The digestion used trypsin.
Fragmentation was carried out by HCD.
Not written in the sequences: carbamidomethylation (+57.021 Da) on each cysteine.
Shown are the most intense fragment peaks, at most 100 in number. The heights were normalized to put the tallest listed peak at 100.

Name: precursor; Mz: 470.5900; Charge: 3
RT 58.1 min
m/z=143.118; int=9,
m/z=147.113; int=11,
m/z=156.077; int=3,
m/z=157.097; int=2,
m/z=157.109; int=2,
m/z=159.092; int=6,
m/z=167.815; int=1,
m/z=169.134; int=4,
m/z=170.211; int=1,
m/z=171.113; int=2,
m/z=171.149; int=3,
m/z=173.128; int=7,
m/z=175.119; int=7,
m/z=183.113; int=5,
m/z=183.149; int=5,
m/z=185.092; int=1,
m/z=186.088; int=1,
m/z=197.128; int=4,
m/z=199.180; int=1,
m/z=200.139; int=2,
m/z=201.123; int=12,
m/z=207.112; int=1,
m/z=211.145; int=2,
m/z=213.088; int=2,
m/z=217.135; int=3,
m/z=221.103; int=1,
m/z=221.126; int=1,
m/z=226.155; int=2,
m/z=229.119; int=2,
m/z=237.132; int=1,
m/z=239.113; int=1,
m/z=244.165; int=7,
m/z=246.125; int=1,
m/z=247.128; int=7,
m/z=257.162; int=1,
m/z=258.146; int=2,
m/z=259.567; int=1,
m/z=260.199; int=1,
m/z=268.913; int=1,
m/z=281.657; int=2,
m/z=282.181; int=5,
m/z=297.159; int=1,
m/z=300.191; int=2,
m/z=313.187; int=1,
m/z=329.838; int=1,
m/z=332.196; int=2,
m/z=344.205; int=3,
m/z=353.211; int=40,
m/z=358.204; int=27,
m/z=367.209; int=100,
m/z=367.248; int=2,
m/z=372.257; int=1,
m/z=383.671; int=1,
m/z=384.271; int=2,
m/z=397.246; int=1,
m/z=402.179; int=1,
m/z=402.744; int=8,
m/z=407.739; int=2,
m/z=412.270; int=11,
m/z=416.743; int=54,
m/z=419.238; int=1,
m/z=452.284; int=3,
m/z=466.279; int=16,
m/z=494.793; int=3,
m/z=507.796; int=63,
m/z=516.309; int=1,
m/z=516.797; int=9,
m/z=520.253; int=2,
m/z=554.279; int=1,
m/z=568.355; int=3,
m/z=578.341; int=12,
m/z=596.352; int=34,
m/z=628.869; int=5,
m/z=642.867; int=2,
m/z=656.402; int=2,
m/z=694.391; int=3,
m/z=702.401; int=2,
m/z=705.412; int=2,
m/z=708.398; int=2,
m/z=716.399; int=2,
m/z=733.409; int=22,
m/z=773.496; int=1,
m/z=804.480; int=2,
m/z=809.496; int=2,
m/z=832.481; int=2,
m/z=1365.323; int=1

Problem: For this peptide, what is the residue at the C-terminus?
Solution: D = aspartate.

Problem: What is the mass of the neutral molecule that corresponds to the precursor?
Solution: By the relation M = (m/z − 1.00728) × 3, M is 1408.748 Da.

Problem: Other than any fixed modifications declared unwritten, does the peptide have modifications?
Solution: No, nothing to report.

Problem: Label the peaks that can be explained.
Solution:
m/z 247.128: y2 +LD
m/z 412.270: b4
m/z 596.352: b6 +PS
m/z 733.409: b7 +H
m/z 367.209: b7^2+
m/z 832.481: b8 +V
m/z 416.743: b8^2+
m/z 466.279: b9^2+ +V
m/z 516.797: b10^2+ +T
m/z 229.119: y2-18
m/z 578.341: b6-18
m/z 358.204: b7-18^2+
m/z 407.739: b8-18^2+
m/z 507.796: b10-18^2+
m/z 384.271: a4
m/z 568.355: a6
m/z 705.412: a7
m/z 804.480: a8
m/z 157.097: int PS-28
m/z 173.128: int VT-28
m/z 183.113: int VT-18
m/z 183.149: int LP-28
m/z 185.092: int PS
m/z 201.123: int VT
m/z 211.145: int LP
m/z 237.132: int HV
m/z 282.181: int ALP
m/z 300.191: int VVT

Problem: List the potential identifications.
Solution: RAALPSHVVTMLD - 99%

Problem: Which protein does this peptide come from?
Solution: Citrate synthase (CS, F6XMS1), residues 144 to 156.

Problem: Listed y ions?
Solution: y2.

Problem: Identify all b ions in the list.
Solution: b4, b6, b7, b8, b9 and b10.